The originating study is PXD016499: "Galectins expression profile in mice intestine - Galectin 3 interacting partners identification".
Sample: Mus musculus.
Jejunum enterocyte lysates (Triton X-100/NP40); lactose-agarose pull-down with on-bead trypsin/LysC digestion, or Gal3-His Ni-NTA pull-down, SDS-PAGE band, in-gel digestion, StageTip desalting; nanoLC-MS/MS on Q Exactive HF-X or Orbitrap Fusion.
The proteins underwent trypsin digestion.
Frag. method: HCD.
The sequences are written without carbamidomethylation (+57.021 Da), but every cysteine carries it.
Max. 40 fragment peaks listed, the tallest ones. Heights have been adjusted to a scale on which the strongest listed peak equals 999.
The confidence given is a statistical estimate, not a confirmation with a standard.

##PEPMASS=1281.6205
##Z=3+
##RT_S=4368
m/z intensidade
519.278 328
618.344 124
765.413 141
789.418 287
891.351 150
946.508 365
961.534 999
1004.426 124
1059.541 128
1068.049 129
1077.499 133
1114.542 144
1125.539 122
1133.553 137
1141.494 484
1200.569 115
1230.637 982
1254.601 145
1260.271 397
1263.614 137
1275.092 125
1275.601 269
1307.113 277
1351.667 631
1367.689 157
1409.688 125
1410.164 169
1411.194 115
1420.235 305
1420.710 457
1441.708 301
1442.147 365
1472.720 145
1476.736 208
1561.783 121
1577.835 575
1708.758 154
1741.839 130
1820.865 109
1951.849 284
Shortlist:
* NESGDM[+15.9949]AAVIHPNLQDQDWKPLHPGDPVFVSLDGK: 90%
Modified residues: oxidation on M6 | Chemical formula: C169H256N46O55S | Mass error: +0.7 ppm | Explained intensity: 66% | Bonds covered: 12 of 34 | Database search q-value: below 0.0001 | Protein: Aspartoacylase (Aspa, Q8R3P0) | Location: 233-267 | Protein's organism: Mus musculus | Measured neutral mass: 3841.840 Da | Residues the ladder does not order: N1-V9, P12-D16, Q17-D18, W19-K20, P21-L22, P24-D26, P27-V28, S31-K35
Fragment matches: {"519.278": "y5", "618.344": "y6", "765.413": "y7", "789.418": "y15^2", "891.351": "b9", "946.508": "y17^2", "961.534": "y9", "1004.426": "b10", "1059.541": "y10-NH3", "1068.049": "y19^2", "1077.499": "b11-CH4SO", "1141.494": "b11", "1230.637": "y12", "1275.601": "prec-H2O^3", "1307.113": "b23^2", "1351.667": "y24^2", "1367.689": "y13", "1411.194": "y25-H2O^2", "1476.736": "y26^2", "1577.835": "y15", "1708.758": "b16", "1951.849": "b18"}